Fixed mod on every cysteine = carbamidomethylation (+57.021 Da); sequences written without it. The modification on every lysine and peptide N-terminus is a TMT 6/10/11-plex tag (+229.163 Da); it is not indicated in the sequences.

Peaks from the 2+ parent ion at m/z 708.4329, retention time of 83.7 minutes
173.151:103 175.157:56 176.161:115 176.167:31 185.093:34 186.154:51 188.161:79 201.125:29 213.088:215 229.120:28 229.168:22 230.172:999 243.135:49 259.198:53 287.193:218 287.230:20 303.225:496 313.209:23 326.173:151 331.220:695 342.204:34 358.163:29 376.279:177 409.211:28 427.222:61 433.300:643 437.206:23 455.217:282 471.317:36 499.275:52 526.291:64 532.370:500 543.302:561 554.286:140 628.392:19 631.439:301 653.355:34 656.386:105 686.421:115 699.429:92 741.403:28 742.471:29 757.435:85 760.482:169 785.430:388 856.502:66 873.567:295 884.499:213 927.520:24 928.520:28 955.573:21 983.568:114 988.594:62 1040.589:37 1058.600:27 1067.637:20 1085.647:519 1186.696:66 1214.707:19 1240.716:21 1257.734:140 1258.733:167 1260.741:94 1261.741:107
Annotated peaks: 185.093 (int. PD-CO), 201.125 (int. DL-CO), 213.088 (int. PD), 229.120 (int. DL), 230.172 (tag ion), 243.135 (int. LE), 303.225 (a1), 326.173 (int. PDL), 331.220 (b1), 342.204 (int. LEV), 358.163 (int. DLE), 376.279 (y1), 433.300 (y2), 455.217 (int. PDLE), 532.370 (y3), 543.302 (b3), 554.286 (int. PDLEV), 628.392 (a4), 631.439 (y4), 653.355 (int. PDLEVV), 656.386 (b4), 699.429 (precursor-H2O²⁺), 742.471 (y5-H2O), 757.435 (a5), 760.482 (y5), 785.430 (b5), 856.502 (a6), 873.567 (y6), 884.499 (b6), 955.573 (a7), 983.568 (b7), 988.594 (y7), 1040.589 (b8), 1067.637 (y8-H2O), 1085.647 (y8)
Candidates:
1) TPDLEVVGK, probability 99%
Modifications: only the fixed ones; Molecular formula: C58[13C]8H112N12[15N]2O19; Cleavages seen: 8 of 8; Protein match: Alanine--tRNA ligase (alaS, Q24UT2); Position in protein: 70-78; Organism: Desulfitobacterium hafniense; Precursor neutral mass: 1414.851 Da; Order not fixed by the main ion series: none

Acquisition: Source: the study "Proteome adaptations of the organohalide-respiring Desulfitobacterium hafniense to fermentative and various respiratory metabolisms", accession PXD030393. The analysed material came from Desulfitobacterium hafniense DCB-2. Recorded for this sample: strain: DCB-2; material: cells; extract: OFF-Gel peptide fraction; fraction: 02. Enzyme: trypsin. For these measurements the instrument was Orbitrap Fusion Lumos and fragmentation was done by HCD.